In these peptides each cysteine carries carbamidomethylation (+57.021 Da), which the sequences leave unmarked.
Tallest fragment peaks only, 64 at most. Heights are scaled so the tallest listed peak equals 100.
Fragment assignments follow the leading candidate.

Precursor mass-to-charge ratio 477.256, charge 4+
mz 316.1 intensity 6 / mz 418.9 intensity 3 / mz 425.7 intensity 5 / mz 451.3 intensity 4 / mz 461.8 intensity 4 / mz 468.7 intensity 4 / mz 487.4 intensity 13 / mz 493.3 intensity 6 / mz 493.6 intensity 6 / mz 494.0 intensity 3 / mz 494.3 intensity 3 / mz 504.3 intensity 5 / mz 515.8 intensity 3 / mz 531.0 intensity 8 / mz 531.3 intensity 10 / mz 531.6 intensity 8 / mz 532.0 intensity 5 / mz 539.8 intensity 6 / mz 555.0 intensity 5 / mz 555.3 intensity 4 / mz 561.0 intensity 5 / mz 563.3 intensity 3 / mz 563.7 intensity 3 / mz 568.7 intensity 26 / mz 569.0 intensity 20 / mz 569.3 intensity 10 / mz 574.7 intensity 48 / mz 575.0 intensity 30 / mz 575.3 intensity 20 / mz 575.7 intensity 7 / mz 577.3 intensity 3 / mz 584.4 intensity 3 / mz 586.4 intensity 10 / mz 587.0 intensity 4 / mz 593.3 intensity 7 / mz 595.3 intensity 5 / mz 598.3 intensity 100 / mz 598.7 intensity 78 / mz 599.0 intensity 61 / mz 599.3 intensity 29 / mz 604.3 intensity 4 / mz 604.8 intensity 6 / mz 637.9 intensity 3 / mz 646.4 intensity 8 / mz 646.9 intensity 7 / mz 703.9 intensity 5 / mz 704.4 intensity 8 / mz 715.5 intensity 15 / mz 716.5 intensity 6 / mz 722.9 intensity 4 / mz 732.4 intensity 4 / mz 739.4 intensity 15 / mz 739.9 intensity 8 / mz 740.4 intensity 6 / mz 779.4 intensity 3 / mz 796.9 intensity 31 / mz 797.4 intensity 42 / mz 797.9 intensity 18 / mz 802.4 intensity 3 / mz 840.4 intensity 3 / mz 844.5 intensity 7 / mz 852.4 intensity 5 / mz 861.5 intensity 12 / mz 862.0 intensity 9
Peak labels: y4 487.4; b9²⁺ or y13³⁺ 531.6; y14³⁺ 574.7; y5 586.4; y15³⁺ 598.3; y6 715.5; y6+i 716.5; y12²⁺ 739.4; y13²⁺ 796.9; y7 844.5; y14²⁺ 861.5
Sequence: IAEDADRKYEEVARKL
Certainty: very high
Calculated monoisotopic mass: 1904.9956 Da
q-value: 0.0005
Neutral mass: 1904.995 Da
Residues whose order the peaks leave open: A5-Y9, A13-L16

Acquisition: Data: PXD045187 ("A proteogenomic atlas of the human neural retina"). Sample origin: Homo sapiens. For digestion, chymotrypsin was used. MS used: timsTOF Pro 2. Low-resolution MS/MS; allow 0.5 m/z on fragment masses.